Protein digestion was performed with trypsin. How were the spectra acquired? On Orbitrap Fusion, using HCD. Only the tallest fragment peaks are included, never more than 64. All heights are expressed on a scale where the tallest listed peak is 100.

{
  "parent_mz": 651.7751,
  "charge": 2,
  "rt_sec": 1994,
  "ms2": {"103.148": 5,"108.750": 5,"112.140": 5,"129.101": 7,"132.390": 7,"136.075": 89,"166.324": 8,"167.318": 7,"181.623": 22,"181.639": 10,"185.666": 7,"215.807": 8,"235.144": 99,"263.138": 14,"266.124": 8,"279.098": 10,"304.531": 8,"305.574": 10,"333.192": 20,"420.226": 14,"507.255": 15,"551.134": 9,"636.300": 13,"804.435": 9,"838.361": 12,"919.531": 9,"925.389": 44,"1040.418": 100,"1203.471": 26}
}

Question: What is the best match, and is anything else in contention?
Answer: VYDSSDESSWK
Probability: 0.99

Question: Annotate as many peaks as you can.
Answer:
129.10: y1-H2O
136.08: Y immonium
235.14: a2
263.14: b2
279.10: internal YD
333.19: y2
420.23: y3
507.26: y4
636.30: y5
838.36: y7
925.39: y8
1040.42: y9
1203.47: y10